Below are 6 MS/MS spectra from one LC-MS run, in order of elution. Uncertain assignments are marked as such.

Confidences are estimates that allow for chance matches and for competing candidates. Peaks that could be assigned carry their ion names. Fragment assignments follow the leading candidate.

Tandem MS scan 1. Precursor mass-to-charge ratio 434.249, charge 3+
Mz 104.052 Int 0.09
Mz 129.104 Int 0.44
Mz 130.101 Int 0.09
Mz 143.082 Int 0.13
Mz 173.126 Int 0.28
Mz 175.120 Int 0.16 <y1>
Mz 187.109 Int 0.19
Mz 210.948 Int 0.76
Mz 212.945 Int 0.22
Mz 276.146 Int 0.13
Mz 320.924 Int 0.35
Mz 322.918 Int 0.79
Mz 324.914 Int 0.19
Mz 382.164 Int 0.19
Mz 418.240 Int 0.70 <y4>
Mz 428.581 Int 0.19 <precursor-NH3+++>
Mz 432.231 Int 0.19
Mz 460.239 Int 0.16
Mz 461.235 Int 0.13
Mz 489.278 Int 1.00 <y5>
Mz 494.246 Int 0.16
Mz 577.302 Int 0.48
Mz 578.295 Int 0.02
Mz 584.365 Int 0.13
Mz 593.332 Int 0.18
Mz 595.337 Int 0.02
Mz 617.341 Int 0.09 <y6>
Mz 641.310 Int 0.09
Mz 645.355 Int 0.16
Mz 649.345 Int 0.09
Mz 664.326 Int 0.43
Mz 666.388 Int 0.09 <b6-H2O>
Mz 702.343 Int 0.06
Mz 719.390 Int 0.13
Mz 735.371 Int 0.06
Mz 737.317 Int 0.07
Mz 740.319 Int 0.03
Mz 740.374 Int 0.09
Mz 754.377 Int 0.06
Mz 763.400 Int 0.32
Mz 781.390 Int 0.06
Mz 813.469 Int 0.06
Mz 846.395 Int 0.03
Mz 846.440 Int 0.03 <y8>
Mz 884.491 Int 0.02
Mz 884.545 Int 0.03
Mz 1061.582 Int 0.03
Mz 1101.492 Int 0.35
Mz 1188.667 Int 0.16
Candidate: IKNVQTQAATAR
Est. probability: 90%

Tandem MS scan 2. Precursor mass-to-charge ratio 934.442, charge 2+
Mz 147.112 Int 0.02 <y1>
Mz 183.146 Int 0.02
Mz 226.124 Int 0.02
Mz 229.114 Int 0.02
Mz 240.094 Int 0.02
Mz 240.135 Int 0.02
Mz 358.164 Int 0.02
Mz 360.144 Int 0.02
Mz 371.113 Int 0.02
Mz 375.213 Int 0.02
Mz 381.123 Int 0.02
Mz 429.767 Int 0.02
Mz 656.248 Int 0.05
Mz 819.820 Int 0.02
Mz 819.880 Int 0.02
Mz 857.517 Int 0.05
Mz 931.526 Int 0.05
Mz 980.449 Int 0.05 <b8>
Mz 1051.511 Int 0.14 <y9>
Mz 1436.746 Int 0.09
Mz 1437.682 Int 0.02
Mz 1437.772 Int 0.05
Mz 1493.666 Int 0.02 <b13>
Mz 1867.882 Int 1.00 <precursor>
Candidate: MVEEAEKYAQQDAEVK
Est. probability: 90%

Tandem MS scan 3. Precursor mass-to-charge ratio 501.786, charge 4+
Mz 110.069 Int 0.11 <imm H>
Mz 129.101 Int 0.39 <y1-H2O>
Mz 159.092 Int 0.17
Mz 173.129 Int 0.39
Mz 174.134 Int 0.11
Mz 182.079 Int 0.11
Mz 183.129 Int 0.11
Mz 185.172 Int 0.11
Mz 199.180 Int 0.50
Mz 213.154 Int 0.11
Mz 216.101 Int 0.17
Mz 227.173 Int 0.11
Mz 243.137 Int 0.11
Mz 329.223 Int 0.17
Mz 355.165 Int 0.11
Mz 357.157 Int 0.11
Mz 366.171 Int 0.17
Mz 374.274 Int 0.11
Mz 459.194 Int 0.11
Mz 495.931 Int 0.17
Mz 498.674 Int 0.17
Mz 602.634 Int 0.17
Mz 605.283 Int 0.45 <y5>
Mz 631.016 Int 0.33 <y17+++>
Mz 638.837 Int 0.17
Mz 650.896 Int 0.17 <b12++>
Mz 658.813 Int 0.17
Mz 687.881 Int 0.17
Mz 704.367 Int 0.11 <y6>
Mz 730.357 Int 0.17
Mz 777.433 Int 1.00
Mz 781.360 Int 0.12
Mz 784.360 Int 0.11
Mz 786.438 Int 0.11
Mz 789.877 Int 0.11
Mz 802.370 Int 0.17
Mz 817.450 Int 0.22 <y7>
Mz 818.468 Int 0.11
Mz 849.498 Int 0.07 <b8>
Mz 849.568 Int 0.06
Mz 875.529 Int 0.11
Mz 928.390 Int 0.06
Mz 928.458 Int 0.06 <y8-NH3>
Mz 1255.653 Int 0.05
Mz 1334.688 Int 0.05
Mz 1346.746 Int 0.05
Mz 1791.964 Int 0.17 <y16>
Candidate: IVNSHGLKPIQLVTDNQK
Est. probability: 90%

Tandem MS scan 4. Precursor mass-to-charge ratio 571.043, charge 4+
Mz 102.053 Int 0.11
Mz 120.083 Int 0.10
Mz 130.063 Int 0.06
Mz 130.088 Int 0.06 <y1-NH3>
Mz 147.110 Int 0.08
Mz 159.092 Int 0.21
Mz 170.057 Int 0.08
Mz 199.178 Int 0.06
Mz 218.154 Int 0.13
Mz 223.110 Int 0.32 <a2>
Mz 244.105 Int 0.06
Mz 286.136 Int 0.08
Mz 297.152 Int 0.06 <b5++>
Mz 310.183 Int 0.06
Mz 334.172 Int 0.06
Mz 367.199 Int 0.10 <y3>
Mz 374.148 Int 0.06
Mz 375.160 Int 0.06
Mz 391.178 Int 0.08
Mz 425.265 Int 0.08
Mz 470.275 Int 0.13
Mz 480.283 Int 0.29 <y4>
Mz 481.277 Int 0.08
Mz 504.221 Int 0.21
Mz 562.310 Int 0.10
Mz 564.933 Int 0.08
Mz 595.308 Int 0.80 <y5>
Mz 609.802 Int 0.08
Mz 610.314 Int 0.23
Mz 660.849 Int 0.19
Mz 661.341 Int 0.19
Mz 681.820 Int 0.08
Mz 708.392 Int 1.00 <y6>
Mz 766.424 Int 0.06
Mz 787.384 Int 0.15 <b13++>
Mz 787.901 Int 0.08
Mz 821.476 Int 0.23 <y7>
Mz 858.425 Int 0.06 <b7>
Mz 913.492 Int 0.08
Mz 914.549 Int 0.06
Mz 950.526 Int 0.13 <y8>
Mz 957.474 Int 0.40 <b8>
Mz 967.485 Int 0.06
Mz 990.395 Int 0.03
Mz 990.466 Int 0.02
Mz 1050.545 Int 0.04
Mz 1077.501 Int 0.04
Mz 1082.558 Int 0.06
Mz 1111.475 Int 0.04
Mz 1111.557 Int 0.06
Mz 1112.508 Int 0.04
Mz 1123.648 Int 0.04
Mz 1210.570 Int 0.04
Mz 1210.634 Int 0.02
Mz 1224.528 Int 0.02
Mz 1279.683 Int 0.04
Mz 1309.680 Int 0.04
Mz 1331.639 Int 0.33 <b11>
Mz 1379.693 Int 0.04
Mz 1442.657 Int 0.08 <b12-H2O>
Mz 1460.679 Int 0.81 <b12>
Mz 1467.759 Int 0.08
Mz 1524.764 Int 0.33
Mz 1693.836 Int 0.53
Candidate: SYVDKHQVPYNELLDLGYK
Est. probability: 99%

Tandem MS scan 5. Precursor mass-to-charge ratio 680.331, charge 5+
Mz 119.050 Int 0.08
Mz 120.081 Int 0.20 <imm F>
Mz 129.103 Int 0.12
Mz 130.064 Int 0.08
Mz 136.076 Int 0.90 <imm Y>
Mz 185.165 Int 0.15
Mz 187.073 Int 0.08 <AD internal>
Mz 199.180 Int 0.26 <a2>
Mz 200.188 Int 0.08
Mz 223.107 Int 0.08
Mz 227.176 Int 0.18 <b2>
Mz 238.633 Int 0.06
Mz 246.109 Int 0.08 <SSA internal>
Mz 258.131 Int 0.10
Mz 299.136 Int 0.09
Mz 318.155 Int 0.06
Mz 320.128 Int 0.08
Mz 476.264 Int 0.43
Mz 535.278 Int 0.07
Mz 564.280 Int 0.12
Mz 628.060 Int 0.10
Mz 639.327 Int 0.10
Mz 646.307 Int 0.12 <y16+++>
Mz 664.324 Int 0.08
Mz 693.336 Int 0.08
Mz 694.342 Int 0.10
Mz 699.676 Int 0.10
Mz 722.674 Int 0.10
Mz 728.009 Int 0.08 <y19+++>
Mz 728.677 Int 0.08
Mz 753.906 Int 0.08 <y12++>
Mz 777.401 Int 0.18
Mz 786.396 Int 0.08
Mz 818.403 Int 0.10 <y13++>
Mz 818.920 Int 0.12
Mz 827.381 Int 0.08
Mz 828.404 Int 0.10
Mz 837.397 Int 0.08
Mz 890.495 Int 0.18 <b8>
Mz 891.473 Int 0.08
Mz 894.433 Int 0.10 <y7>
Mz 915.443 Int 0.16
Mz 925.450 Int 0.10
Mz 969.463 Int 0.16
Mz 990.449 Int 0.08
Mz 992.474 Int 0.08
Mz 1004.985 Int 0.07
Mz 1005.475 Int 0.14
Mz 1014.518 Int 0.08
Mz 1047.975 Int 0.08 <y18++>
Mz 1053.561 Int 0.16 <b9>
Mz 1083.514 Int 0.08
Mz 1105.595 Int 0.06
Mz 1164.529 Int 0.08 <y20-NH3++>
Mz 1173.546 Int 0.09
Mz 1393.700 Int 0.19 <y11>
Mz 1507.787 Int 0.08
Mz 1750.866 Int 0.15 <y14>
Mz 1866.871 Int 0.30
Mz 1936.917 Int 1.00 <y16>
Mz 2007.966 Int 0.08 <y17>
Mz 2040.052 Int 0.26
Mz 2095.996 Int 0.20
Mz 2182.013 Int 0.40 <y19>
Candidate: ILTPHAWAYYSSAADDEITLRENHYAFSR
Est. probability: 90%

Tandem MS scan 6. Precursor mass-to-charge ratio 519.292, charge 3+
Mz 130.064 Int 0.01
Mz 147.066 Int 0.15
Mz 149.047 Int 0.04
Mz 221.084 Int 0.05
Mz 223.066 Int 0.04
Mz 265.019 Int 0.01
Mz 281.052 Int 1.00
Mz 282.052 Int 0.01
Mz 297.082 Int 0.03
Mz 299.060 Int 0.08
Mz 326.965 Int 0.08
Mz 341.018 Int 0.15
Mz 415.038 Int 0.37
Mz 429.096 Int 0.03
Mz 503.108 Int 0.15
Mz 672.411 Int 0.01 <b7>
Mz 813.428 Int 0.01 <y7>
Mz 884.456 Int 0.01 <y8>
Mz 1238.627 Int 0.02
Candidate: IFGVAALAGGVYVYR
Est. probability: 60%
Other contenders: other (40%)

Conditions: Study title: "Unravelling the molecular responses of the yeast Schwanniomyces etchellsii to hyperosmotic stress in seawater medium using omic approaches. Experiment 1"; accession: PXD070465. Experimental condition: organism: Schwanniomyces etchellsii; strain: CECT 11406; material: yeast cells. The digest was prepared with trypsin. Data acquired on TripleTOF 6600+.